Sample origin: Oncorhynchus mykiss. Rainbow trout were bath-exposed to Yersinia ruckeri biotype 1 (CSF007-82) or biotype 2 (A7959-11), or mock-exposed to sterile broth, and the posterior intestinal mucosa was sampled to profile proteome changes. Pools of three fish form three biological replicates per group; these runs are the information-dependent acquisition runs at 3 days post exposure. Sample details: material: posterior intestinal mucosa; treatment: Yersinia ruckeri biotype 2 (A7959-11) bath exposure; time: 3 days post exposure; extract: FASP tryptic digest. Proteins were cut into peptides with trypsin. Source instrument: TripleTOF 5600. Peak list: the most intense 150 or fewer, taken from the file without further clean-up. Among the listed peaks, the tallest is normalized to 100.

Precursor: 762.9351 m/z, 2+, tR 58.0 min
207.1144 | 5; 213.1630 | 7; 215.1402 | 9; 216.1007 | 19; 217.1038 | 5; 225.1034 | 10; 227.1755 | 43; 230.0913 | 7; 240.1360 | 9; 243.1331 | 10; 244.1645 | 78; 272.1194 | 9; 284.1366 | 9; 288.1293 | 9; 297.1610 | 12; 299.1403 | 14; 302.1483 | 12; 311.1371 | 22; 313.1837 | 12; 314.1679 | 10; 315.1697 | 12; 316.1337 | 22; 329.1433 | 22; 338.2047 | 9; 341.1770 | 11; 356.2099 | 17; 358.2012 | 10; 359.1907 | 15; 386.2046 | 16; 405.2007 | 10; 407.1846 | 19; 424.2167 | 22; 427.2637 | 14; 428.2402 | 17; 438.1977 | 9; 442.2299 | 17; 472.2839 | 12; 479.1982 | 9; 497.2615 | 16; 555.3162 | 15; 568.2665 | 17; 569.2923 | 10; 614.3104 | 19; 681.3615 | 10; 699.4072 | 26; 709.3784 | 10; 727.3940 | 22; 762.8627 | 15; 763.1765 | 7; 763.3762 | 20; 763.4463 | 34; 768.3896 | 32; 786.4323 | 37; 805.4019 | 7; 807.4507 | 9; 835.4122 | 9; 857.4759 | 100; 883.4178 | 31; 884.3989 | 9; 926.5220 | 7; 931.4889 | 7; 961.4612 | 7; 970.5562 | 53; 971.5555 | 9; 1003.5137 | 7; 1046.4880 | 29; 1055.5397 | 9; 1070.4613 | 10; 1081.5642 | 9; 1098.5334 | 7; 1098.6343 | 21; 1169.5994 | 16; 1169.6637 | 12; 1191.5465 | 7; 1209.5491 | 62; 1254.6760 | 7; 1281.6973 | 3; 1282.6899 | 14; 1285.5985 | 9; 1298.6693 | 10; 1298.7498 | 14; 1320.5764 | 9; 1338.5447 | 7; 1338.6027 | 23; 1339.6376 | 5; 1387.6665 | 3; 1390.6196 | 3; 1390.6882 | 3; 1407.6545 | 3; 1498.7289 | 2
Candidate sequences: {"LLEAQIASGGIIDPK": "99%"}
Mods: none
Elemental formula: C68H117N17O22
Calculated monoisotopic mass: 1523.8559 Da
Error: -0.2 ppm
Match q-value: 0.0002
Measured neutral mass: 1523.856 Da
What each peak is: 244.1645 [y2], 359.1907 [y3], 472.2839 [y4], 699.4072 [y7], 786.4323 [y8], 857.4759 [y9], 970.5562 [y10], 1098.6343 [y11], 1169.6637 [y12], 1298.6693 [y13], 227.1755 [b2], 427.2637 [b4], 555.3162 [b5], 1281.6973 [b13], 341.1770 [y3-H2O], 338.2047 [b3-H2O], 311.1371 [EAQ-H2O internal], 329.1433 [EAQ internal], 442.2299 [LEAQ internal], 971.5555 [y10 13C]